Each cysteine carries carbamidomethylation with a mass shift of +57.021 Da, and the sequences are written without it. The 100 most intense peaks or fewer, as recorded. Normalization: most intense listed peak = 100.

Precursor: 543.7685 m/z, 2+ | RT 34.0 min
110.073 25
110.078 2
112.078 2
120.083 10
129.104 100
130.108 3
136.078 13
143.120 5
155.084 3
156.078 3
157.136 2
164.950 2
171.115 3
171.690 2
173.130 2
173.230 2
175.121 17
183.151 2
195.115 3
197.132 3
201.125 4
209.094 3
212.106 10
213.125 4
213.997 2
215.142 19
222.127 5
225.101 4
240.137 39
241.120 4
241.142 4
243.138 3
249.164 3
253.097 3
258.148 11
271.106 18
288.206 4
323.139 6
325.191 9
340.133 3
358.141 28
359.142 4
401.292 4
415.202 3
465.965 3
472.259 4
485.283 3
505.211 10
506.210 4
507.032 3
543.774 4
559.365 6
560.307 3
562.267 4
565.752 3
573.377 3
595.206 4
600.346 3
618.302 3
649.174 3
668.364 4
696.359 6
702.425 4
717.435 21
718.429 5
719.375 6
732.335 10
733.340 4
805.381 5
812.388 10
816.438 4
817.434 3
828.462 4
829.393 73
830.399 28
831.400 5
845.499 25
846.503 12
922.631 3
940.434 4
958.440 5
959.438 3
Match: KEPNLFSHD
Match confidence: 99%
Calculated monoisotopic mass: 1085.5142 Da
Explained intensity: 47%
Protein: Proto-oncogene c-Rel (REL, Q04864)
Residues: 362-370
Species: Homo sapiens
Observed mass: 1085.522 Da
Order not fixed by the main ion series: H8-D9
Assigned peaks:
829.393,y7
240.137,b2-H2O
830.399,y7 13C
358.141,y3
110.073,imm(H)
271.106,y2
258.148,b2
120.083,imm(F)
505.211,y4
732.335,y6
325.191,internal PNL
696.359,internal PNLFSH
831.400,y7 13C2
958.440,y8
241.142,b2-H2O 13C
241.120,b2-NH3
940.434,y8-H2O
506.210,y4 13C
816.438,b7
472.259,internal PNLF
359.142,y3 13C
733.340,y6 13C
543.774,parent^2+
415.202,y7^2+
618.302,y5
959.438,y8 13C
253.097,y2-H2O
340.133,y3-H2O

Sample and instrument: Material from Homo sapiens was analysed. The fragmentation method was HCD.